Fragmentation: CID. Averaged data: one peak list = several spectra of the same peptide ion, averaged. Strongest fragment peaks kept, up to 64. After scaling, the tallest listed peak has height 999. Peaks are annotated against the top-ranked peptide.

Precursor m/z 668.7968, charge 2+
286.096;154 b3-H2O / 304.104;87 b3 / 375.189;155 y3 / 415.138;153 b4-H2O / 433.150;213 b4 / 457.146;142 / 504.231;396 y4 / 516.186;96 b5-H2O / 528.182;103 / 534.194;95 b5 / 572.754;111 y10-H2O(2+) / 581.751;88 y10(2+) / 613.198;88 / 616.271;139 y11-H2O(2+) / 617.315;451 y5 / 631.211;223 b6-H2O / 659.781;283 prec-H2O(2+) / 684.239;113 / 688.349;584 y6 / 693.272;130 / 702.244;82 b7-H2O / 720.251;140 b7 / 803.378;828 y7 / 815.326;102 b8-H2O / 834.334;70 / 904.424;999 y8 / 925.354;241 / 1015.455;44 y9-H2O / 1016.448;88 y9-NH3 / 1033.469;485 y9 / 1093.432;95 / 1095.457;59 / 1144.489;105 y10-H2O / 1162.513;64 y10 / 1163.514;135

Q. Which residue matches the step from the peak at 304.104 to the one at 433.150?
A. For a gap of 129.046, the match is glutamate (E), with residue mass 129.043.

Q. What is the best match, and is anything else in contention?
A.
1. SSEETDALEEAR, confident

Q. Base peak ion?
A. m/z 904.424 corresponds to y8, i.e. the last 8 residues (TDALEEAR), charge 1+.

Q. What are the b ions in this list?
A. b3, b4, b5 and b7.